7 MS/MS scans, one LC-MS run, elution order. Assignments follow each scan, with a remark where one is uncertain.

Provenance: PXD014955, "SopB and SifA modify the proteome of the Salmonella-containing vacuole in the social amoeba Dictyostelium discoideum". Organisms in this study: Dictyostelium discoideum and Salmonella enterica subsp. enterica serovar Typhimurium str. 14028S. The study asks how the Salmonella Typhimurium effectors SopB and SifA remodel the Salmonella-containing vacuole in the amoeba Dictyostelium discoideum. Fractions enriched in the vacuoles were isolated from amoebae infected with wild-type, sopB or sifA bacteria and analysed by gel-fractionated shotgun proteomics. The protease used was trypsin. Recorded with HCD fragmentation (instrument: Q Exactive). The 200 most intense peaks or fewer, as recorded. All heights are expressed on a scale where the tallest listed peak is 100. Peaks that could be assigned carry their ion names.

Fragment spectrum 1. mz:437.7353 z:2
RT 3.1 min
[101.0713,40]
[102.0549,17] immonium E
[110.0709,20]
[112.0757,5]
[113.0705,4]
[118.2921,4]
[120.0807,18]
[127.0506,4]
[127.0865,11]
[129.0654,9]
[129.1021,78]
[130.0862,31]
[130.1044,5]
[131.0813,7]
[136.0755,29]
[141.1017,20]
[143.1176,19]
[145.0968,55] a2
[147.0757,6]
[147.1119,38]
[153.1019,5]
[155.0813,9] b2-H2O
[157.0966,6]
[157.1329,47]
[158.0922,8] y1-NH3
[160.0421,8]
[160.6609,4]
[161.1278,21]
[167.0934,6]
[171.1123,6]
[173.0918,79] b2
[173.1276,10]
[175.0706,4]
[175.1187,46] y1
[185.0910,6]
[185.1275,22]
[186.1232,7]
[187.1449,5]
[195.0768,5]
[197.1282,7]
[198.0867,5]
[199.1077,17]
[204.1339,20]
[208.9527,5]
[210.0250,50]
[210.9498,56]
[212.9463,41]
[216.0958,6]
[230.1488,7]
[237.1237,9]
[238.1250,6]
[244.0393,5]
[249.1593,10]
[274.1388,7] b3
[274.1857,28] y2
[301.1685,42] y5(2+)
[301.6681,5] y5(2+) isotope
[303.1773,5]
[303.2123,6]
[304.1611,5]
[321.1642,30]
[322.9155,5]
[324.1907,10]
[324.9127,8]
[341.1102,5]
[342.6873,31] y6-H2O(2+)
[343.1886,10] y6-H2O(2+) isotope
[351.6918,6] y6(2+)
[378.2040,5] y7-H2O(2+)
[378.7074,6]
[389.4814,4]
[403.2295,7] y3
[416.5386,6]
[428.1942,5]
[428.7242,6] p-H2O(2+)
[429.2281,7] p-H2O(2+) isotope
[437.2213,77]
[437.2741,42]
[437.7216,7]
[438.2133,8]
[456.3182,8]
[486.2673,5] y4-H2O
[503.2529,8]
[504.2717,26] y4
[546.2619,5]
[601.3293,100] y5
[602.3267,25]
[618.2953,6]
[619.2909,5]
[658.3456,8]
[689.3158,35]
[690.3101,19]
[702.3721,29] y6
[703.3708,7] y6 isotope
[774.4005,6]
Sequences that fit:
1. TATPTEVR - 95%

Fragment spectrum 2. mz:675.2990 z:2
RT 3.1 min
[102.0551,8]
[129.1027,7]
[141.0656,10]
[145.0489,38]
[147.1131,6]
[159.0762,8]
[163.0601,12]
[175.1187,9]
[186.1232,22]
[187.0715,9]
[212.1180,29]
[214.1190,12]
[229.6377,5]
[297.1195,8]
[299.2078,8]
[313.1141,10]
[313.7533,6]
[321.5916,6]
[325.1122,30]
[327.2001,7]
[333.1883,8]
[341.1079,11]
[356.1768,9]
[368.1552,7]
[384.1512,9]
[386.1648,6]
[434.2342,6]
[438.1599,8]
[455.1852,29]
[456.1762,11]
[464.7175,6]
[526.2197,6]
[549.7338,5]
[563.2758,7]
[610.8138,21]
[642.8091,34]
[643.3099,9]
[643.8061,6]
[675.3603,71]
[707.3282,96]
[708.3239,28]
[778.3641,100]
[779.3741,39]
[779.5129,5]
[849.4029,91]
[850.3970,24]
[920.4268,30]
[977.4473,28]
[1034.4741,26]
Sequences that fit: none found

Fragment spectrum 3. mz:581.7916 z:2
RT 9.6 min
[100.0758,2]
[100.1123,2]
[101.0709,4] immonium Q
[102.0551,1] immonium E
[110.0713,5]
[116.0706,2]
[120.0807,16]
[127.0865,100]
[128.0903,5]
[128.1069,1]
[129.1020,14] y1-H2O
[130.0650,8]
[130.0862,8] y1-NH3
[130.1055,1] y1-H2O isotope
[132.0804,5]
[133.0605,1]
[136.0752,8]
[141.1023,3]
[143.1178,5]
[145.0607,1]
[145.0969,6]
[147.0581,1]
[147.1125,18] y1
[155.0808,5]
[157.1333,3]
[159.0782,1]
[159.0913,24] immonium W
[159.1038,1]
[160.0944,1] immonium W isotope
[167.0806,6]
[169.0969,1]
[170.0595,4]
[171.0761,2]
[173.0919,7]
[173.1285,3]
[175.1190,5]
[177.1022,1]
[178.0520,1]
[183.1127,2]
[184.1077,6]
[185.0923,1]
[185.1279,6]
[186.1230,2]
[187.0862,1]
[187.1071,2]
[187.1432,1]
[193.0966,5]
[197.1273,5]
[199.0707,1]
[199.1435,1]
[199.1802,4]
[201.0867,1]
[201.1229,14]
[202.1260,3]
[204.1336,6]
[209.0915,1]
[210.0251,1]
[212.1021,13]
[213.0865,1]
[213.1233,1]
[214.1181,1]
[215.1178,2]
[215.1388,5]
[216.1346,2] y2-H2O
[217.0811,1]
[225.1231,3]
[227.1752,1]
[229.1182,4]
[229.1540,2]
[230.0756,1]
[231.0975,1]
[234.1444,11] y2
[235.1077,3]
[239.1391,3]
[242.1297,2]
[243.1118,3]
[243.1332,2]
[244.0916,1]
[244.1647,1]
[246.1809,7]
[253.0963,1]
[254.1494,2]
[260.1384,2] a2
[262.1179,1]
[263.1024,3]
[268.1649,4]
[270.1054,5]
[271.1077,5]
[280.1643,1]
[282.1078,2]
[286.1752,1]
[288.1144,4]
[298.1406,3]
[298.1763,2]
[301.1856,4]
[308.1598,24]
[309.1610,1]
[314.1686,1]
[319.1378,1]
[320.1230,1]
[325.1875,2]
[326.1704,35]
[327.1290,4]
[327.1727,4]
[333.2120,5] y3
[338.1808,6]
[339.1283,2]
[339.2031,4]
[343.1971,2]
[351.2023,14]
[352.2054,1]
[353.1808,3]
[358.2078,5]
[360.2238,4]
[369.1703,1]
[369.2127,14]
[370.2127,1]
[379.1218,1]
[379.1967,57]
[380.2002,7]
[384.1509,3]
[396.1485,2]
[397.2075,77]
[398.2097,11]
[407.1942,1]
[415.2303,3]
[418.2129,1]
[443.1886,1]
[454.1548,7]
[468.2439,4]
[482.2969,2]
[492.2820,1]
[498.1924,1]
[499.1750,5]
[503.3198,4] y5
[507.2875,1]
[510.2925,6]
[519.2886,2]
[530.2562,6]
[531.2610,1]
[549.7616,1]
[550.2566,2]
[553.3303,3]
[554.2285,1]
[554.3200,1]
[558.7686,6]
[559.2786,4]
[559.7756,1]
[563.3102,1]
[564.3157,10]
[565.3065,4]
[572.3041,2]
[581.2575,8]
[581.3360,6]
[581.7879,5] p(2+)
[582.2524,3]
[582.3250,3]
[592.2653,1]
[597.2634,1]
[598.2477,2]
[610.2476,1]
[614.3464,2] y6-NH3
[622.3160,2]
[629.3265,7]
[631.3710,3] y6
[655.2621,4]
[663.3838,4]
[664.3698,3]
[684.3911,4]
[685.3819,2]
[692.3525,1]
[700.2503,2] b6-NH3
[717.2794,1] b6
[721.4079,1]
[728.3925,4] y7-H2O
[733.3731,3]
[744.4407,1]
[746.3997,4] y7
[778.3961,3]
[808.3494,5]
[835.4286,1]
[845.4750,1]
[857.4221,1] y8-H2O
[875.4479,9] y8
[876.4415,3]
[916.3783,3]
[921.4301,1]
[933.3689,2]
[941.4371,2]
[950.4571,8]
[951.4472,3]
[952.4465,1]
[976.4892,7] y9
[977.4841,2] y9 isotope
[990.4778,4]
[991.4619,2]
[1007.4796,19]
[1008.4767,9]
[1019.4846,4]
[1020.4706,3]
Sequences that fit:
1. WTEDQGLVSK - 90%

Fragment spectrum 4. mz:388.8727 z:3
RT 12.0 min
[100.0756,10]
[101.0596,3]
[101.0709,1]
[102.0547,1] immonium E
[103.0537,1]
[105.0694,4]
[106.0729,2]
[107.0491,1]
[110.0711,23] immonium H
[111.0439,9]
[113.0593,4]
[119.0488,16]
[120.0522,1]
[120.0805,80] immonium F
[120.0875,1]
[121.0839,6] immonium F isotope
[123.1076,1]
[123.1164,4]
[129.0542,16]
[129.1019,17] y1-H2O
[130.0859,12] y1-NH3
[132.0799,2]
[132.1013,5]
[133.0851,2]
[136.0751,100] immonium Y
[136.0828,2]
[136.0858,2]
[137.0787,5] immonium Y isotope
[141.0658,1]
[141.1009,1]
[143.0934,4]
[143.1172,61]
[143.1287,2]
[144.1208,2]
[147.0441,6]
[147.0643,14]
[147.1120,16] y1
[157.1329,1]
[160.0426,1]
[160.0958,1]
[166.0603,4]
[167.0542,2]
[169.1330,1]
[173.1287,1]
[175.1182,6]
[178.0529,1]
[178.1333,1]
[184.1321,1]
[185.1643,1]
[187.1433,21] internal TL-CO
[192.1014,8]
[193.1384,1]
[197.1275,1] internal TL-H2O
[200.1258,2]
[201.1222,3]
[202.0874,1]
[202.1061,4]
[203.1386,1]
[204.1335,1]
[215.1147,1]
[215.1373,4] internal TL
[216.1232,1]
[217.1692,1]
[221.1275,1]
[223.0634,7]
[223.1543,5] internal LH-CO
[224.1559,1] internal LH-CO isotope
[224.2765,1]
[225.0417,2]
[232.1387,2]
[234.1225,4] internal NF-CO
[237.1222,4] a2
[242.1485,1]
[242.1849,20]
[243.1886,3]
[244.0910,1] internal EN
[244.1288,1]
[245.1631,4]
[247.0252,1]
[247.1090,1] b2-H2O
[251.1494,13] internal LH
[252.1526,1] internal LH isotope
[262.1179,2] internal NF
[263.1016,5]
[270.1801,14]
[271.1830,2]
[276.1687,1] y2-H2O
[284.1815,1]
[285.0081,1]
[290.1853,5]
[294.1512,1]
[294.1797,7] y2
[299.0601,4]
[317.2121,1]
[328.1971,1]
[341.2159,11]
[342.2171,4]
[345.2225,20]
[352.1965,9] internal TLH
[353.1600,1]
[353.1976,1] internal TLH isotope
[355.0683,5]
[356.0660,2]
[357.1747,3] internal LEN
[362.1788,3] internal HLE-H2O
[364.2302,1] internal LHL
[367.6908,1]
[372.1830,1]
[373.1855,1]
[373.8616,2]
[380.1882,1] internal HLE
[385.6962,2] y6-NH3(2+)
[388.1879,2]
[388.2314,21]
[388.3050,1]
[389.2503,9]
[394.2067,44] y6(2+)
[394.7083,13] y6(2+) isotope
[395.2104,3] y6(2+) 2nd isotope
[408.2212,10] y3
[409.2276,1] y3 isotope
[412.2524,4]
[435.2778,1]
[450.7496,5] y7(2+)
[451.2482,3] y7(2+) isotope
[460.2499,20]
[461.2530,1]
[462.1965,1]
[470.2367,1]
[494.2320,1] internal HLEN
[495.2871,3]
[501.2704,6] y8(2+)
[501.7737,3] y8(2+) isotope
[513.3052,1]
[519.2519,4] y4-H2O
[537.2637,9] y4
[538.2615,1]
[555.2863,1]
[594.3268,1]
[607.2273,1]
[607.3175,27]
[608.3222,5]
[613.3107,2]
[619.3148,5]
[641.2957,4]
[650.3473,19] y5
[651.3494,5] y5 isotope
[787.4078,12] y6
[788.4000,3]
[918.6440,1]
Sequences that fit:
1. YTLHLENFK - 99%

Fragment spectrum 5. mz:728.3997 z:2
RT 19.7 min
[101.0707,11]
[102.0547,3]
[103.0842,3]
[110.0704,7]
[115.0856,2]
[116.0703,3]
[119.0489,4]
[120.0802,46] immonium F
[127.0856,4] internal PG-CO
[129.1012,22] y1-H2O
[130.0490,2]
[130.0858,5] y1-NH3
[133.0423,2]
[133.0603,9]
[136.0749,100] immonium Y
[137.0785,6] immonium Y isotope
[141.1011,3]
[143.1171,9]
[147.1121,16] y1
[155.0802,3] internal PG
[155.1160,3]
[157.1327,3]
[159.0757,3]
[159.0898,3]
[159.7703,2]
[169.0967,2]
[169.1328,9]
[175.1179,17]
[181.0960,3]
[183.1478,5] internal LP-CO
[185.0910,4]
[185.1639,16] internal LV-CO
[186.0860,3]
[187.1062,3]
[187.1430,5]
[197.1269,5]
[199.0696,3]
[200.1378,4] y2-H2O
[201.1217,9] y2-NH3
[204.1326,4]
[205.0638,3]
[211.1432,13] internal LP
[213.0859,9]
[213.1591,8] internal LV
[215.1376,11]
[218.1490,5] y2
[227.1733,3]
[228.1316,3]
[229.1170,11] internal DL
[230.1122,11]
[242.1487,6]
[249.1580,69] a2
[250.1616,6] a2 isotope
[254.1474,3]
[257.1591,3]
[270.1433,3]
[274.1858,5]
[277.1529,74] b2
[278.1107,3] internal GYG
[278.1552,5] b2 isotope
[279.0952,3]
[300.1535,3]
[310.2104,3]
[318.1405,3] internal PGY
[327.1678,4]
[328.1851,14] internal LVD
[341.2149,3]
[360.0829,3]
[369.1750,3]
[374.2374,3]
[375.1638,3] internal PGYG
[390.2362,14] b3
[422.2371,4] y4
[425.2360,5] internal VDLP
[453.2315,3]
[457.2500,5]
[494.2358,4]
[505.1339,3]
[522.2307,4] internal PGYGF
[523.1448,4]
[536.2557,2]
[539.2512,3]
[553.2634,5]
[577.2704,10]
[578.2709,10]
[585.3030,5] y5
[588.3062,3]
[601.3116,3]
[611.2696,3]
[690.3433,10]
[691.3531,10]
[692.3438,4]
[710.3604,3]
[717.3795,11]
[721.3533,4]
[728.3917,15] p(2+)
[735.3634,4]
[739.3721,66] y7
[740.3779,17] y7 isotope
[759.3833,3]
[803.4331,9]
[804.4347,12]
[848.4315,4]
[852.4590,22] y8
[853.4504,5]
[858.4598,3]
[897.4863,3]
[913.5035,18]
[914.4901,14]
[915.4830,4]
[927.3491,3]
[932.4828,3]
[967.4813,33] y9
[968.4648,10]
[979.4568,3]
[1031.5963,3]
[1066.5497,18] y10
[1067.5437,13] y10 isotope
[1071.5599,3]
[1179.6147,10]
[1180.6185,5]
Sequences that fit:
1. LYLVDLPGYGFAK - 98%

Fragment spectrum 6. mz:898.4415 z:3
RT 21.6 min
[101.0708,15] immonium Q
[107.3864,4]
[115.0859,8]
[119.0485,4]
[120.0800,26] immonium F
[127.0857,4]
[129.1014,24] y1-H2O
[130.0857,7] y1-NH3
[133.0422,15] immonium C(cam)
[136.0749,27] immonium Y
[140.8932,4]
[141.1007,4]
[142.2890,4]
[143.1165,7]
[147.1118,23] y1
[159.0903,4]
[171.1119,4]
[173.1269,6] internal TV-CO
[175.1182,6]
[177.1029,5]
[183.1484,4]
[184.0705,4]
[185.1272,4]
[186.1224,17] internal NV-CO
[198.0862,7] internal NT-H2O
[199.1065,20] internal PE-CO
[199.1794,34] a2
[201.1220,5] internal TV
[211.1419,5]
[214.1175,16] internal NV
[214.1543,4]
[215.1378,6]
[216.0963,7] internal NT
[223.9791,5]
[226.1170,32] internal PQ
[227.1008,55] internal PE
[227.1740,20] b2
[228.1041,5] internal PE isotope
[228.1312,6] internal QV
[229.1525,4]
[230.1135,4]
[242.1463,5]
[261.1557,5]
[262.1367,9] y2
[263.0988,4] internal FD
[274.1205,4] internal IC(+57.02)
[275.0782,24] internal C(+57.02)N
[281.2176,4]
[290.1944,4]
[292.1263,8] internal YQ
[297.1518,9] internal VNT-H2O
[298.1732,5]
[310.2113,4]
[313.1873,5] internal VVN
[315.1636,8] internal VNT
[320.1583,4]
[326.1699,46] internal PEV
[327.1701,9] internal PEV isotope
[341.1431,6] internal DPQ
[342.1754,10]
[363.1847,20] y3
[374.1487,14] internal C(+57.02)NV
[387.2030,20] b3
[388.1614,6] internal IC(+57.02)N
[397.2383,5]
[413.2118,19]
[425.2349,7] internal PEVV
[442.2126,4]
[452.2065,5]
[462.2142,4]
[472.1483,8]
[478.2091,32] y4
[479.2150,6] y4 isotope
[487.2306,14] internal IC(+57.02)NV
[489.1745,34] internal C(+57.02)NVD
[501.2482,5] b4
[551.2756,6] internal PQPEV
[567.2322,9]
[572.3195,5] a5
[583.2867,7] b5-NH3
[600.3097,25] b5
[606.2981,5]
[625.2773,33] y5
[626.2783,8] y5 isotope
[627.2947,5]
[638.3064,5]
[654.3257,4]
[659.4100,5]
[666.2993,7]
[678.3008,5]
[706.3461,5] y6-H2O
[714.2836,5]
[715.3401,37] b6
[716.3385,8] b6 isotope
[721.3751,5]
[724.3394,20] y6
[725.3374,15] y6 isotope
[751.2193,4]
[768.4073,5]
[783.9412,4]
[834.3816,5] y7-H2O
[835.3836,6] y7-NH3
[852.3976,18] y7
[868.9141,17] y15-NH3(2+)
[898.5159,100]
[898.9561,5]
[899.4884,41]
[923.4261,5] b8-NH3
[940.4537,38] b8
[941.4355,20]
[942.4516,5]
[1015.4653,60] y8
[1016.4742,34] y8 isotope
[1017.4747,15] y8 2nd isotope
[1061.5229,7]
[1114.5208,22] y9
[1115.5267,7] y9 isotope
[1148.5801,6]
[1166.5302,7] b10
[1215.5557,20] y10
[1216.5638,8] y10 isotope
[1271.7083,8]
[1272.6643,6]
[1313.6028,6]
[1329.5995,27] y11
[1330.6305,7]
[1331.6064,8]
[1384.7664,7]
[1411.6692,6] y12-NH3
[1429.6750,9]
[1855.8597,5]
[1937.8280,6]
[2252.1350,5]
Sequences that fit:
1. IIC(+57.02)NVDPQPEVVNTVYQVFDTDK - 99%

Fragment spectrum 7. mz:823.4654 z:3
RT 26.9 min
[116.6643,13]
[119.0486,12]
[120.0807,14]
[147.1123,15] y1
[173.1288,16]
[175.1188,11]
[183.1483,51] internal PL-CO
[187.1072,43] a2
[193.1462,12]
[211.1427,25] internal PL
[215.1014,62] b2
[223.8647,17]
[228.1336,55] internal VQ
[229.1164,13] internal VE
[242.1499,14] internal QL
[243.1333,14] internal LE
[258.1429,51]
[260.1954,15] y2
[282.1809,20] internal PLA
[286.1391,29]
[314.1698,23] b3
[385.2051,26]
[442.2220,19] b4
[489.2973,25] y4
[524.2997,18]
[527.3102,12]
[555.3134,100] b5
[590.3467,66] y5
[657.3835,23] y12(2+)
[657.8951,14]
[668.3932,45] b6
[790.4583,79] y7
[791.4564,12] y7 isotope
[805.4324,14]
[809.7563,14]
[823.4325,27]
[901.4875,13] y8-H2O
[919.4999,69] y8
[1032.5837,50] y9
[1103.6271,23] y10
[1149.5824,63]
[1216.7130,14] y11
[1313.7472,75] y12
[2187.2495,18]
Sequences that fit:
1. DVVQLIGTTVEPLALESITTQLK - 99%